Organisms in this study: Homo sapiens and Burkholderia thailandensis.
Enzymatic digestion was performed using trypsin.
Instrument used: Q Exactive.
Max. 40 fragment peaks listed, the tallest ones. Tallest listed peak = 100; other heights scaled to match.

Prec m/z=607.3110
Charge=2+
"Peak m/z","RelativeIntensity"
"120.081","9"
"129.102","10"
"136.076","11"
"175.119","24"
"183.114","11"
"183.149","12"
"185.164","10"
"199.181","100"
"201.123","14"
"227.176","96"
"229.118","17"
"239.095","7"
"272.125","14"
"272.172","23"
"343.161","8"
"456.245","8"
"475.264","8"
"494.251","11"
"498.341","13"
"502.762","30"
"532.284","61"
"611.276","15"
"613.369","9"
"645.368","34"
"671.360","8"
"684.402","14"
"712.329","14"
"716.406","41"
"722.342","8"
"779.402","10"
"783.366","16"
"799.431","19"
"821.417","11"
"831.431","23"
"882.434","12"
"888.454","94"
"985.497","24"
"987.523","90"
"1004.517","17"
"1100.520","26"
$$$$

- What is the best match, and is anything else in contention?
  IDGEDADLLPR (probable)

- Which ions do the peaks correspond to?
  175.119 = y1, 201.123 = a2, 229.118 = b2, 272.172 = y2, 498.341 = y4, 613.369 = y5, 684.402 = y6, 799.431 = y7, 985.497 = y9, 1100.520 = y10

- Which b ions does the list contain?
  b2.

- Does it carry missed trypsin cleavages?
  It has none.